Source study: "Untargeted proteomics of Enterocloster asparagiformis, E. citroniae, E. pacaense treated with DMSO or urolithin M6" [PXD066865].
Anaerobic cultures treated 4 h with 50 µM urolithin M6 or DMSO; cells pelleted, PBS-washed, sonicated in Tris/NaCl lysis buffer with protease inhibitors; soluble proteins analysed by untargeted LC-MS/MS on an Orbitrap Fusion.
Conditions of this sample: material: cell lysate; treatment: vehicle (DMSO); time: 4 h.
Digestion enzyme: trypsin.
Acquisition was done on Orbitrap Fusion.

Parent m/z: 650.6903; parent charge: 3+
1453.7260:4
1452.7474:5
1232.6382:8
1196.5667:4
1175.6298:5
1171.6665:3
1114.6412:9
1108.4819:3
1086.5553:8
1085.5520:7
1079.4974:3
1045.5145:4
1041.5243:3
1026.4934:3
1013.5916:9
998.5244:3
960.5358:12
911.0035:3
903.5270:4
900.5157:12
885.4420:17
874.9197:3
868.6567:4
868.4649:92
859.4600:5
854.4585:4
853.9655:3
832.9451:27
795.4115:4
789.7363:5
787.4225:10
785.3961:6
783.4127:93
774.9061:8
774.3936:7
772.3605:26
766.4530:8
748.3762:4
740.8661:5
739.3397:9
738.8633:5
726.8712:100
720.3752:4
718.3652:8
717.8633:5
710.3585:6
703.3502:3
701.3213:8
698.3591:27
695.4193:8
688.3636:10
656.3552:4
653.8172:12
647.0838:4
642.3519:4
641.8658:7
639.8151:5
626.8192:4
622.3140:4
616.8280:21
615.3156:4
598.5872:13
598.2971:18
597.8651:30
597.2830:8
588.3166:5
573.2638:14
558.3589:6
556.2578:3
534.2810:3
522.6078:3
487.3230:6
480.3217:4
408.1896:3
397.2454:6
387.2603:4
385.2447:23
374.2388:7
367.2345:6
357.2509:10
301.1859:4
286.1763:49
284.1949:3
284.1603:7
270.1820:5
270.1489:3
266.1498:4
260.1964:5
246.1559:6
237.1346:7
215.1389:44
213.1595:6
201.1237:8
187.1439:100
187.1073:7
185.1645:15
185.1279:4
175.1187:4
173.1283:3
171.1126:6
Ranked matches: {"TIAVIGYGSQGHAHALNLK": "99%"}
Elemental formula: C87H140N26O25
Monoisotopic mass: 1949.0483 Da
Matched intensity: 62%
Backbone bonds with an ion: 14 of 18
Precursor neutral mass: 1949.049 Da
Marked peaks: 187.1439 a2, 726.8712 y14 2+, 783.4127 y15 2+, 868.4649 y17 2+, 286.1763 b3, 215.1389 b2, 832.9451 y16 2+, 698.3591 y13 2+, 385.2447 b4, 616.8280 y12 2+, 185.1645 int. VI-CO, 960.5358 y9, 357.2509 a4, 766.4530 y7, 774.9061 y15-NH3 2+, 695.4193 y6, 1232.6382 y12, 374.2388 y3, 213.1595 int. VI, 171.1126 int. AV, 558.3589 y5, 487.3230 y4, 367.2345 b4-H2O, 270.1820 int. VIG, 260.1964 y2, 859.4600 y17-H2O 2+, 1175.6298 y11, 588.3166 y11 2+, 717.8633 y14-H2O 2+, 480.3217 b5-H2O, 185.1279 int. IA, 284.1949 int. IAV